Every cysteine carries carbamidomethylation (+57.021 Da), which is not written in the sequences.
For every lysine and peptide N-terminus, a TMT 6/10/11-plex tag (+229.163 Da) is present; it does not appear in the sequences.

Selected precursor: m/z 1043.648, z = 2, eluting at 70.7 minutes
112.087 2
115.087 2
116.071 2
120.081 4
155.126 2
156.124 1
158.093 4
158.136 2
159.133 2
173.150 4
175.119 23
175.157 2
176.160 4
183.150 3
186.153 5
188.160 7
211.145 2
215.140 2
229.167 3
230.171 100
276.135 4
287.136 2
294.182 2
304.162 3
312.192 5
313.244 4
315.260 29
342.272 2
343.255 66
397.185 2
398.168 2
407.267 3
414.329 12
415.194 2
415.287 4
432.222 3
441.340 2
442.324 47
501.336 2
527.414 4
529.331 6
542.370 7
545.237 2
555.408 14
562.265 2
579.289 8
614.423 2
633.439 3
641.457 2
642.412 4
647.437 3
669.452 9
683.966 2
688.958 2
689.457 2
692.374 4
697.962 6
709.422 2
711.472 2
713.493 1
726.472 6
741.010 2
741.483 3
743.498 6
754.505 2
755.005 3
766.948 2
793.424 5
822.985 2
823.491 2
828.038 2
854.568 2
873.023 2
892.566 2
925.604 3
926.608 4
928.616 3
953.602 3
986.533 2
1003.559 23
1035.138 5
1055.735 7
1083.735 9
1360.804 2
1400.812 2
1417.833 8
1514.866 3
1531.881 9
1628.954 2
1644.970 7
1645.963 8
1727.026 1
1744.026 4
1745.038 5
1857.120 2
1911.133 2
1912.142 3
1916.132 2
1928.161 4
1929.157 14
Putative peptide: LVINGKPITIFQER - 0.99
PTMs: only the fixed ones; Elemental formula: C91[13C]8H166N22[15N]2O24; Monoisotopic mass: 2085.2716 Da; Matched intensity: 79%; Bonds covered: 12 of 13; Order not shown by the fragments: P7-I8
Explained peaks:
mz,ion
112.087,imm R-NH3
120.081,imm F
158.093,y1-NH3
175.119,y1
183.150,internal-PI-CO
211.145,internal-PI
215.140,internal-IT
230.171,intact tag
276.135,internal-FQ
287.136,y2-NH3
294.182,internal-PIT-H2O
304.162,y2
312.192,internal-PIT
315.260,a1
343.255,b1
414.329,a2
415.194,y3-NH3
415.287,internal-GK
432.222,y3
442.324,b2
527.414,a3
529.331,internal-NGK
555.408,b3
562.265,y4-NH3
579.289,y4
641.457,a4
642.412,internal-INGK
647.437,b8(2+)
669.452,b4
688.958,b9-H2O(2+)
689.457,b9-H2O(2+) M+1
692.374,y5
697.962,b9(2+)
709.422,y10(2+)
726.472,b5
754.505,b10(2+)
755.005,b10(2+) M+1
793.424,y6
822.985,y12(2+)
823.491,y12(2+) M+1
828.038,b11(2+)
986.533,y8-NH3
1003.559,y8
1035.138,parent-NH3(2+)
1055.735,a6
1083.735,b6
1400.812,y10-NH3
1417.833,y10
1514.866,y11-NH3
1531.881,y11
1644.970,y12
1645.963,y12 M+1
1744.026,y13
1745.038,y13 M+1

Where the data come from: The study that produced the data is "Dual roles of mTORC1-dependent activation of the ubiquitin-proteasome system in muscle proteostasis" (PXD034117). Origin (species): Mus musculus. Experimental condition: material: skeletal muscle. Enzyme used for proteolysis: trypsin. The mass spectrometer was Q Exactive HF.